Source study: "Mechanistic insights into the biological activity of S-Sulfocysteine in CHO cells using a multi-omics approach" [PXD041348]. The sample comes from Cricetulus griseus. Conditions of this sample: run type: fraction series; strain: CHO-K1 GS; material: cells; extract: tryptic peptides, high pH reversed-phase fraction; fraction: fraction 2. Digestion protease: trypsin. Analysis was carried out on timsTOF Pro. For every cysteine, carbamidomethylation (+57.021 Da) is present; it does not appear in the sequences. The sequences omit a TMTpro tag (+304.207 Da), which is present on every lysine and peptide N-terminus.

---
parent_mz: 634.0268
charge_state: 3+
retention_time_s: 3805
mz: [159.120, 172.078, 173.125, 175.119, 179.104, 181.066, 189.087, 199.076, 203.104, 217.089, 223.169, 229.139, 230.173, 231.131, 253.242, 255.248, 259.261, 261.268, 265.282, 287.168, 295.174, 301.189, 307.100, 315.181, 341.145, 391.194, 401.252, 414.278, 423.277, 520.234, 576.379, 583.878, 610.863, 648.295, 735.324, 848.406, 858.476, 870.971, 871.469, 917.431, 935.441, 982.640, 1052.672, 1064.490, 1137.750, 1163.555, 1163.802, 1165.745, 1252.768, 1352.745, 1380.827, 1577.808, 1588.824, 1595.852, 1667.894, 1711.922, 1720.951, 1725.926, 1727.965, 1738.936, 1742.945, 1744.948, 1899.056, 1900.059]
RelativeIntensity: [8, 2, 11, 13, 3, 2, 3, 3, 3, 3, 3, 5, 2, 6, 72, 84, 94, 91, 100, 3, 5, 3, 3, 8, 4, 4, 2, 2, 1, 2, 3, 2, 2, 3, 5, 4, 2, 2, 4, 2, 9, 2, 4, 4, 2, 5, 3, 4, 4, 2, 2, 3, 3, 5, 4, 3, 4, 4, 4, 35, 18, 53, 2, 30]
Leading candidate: KVESLSQESER
Confidence in the match: 90%
Not ruled out: none in contention
Modifications: only the fixed ones
Precursor mass error: +1.4 ppm
Explained intensity: 13%
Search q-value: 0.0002
Source protein: Charged multivesicular body protein 7 (Chmp7, G3GUZ0)
Protein positions: 254-264
Precursor neutral mass: 1899.059 Da
Residues the ladder does not order: S9-E10
Peak labels: 175.119 -> y1+, 391.194 -> y3+, 520.234 -> y4+, 648.295 -> y5+, 735.324 -> y6+, 848.406 -> y7+, 917.431 -> y8-H2O+, 935.441 -> y8+, 1052.672 -> b4+, 1064.490 -> y9+, 1137.750 -> a5+, 1163.555 -> y10+, 1165.745 -> b5+, 1252.768 -> b6+, 1380.827 -> b7+, 1725.926 -> b10+, 1900.059 -> precursor+